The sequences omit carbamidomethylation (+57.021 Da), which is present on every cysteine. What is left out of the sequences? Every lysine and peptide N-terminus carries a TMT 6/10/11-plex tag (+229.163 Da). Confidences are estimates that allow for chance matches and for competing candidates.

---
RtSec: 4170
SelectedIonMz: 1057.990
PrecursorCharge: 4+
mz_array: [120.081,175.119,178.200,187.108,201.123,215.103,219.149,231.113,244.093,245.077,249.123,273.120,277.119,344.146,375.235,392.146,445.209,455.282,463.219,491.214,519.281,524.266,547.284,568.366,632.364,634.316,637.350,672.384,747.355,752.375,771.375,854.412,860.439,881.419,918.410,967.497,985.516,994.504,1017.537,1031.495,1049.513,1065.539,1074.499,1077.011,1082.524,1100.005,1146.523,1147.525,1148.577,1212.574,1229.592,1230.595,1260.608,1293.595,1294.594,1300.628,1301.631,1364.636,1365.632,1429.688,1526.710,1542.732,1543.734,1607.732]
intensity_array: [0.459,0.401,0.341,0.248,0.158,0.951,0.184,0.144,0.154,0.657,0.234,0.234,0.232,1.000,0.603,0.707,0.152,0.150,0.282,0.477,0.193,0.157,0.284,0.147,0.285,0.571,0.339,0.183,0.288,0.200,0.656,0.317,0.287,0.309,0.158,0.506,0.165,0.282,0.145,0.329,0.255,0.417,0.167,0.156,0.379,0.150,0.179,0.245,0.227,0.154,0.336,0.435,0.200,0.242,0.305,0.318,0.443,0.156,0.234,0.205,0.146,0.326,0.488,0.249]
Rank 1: M[Oxidation]AAISESNINLCGSHCGVSIGEDGPSQM[Oxidation]ALEDLAMFR, 90%
Molecular formula: C171[13C]4H283N48[15N]O62S5 | Theoretical neutral mass: 4227.9206 Da | Share of listed intensity explained: 22% | Backbone bonds with an ion: 11 of 36 | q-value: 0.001 | Protein match: Transketolase (Tkt, P40142) | Species: Mus musculus | Precursor neutral mass: 4227.931 Da | Residues whose order the peaks leave open: M1-A3, S5-N8, I9-Q27, A34-F36
Interpreted peaks:
m/z 120.081: imm F
m/z 175.119: y1
m/z 455.282: b3-CH4SO
m/z 519.281: b3
m/z 524.266: y4
m/z 568.366: b4-CH4SO
m/z 632.364: b4
m/z 637.350: y5
m/z 752.375: y6
m/z 881.419: y7
m/z 985.516: b8-CH4SO
m/z 994.504: y8
m/z 1031.495: b8-H2O
m/z 1049.513: b8
m/z 1065.539: y9
m/z 1148.577: y10-CH4SO
m/z 1212.574: y10

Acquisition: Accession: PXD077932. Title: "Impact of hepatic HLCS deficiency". Taxon: Mus musculus. Sample conditions: run type: fraction series; material: liver; genotype: Hlcs floxed; time: 24 h fasted; tmt mix: eGFP-injected control and iCre-injected Hlcs liver knockout; fraction: 14. For digestion, trypsin was used. The mass spectrometer used was Orbitrap Fusion Lumos, with HCD as the fragmentation method.